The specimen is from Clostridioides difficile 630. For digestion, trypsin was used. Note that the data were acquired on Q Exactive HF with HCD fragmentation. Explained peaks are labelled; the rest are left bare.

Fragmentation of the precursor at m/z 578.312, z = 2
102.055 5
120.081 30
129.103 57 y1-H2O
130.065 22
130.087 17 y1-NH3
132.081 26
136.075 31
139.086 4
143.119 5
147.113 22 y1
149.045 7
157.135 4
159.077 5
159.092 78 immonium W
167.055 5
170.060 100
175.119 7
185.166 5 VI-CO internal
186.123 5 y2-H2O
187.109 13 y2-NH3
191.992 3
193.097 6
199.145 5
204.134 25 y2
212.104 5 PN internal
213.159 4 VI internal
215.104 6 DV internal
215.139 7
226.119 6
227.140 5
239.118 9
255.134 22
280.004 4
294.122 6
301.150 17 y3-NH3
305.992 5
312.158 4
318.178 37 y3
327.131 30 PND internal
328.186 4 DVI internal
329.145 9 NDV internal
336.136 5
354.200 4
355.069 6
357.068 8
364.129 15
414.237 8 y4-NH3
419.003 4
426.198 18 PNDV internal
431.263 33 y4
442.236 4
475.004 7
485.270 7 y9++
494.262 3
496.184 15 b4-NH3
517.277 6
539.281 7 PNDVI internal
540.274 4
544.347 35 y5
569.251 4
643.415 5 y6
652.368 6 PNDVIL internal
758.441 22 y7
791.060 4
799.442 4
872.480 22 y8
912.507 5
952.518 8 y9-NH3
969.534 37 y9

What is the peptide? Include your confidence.
WPNDVILNGK
P(correct): 99%
Other candidates: none in contention

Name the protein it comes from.
Bifunctional ligase/repressor BirA (birA, Q181F8), residues 174 to 183.

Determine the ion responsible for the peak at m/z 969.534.
m/z 969.534 is due to y9, that is, the last 9 residues (PNDVILNGK), charge 1+.